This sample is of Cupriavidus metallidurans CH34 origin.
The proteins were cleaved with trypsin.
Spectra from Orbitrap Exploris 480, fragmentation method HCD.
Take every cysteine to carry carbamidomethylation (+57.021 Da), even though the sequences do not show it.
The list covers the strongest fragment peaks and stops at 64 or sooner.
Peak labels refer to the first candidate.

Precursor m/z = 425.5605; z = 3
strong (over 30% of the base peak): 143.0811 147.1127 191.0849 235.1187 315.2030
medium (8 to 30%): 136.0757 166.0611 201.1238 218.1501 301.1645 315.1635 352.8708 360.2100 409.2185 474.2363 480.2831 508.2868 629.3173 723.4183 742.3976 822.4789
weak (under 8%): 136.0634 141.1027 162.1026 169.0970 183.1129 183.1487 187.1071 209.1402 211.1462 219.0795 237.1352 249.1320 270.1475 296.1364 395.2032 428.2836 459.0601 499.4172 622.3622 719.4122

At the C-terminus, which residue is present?
Lysine [K].

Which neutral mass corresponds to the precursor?
It is 1273.660 Da, since (m/z − 1.00728) × 3 gives that value.

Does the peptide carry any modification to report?
No, there is none to report.

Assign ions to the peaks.
191.0849 is a2 | 315.2030 is y3 | 147.1127 is y1 | 480.2831 is y9^2 | 723.4183 is y7 | 629.3173 is PHVGTH internal | 822.4789 is y8 | 218.1501 is y2 | 352.8708 is y10^3 | 409.2185 is GTHL internal | 201.1238 is y2-17 | 428.2836 is y4 | 395.2032 is HVGT internal | 296.1364 is b6-18^2 | 219.0795 is b2

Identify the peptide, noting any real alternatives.
#1 SMPHVGTHLPAK | 0.99